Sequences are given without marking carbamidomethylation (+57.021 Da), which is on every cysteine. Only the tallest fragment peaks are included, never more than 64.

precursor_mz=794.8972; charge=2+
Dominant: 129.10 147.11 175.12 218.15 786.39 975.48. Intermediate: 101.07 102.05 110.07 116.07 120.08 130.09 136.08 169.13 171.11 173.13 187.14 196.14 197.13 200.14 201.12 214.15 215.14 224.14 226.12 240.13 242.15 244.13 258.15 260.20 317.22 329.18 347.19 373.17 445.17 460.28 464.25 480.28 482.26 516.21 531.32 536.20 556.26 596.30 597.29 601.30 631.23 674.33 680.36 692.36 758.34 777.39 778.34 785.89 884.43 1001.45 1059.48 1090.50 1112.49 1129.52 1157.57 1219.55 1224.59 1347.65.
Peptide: QLKEDPW[Dioxidation]EAIEAK
Match confidence: high
Formula: C70H109N17O25
Calculated monoisotopic mass: 1587.7781 Da
Precursor error: +1.1 ppm
Backbone bonds with an ion: 9 of 12
Order taken from the database: Q1-L2, P6-E8
Annotation: 101.07 (a1), 102.05 (immonium E), 129.10 (y1-H2O), 130.09 (y1-NH3), 147.11 (y1), 200.14 (y2-H2O), 201.12 (y2-NH3), 214.15 (a2), 218.15 (y2), 224.14 (b2-H2O), 240.13 (internal KE-H2O), 242.15 (b2), 258.15 (internal KE), 329.18 (y3-H2O), 347.19 (y3), 373.17 (internal KED), 445.17 (internal PW[Dioxidation]E), 460.28 (y4), 482.26 (b4-NH3), 516.21 (internal PW[Dioxidation]EA), 531.32 (y5), 556.26 (b9-H2O++), 596.30 (b5-H2O), 597.29 (b5-NH3), 674.33 (y11++), 758.34 (internal PW[Dioxidation]EAIE), 785.89 (p-H2O++), 786.39 (p-NH3++), 975.48 (y8), 1090.50 (y9), 1112.49 (b9-NH3), 1129.52 (b9), 1219.55 (y10), 1224.59 (b10-H2O), 1347.65 (y11)

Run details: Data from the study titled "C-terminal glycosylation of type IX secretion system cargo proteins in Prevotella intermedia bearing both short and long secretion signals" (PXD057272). Source species: Prevotella intermedia ATCC 25611 = DSM 20706. Recorded for this sample: strain: ATCC 25611; medium: brain-heart infusion and tryptic soy broth with hemin, vitamin K and cysteine; time: 24 h growth. Enzyme: trypsin. The instrument used was Orbitrap Fusion Lumos.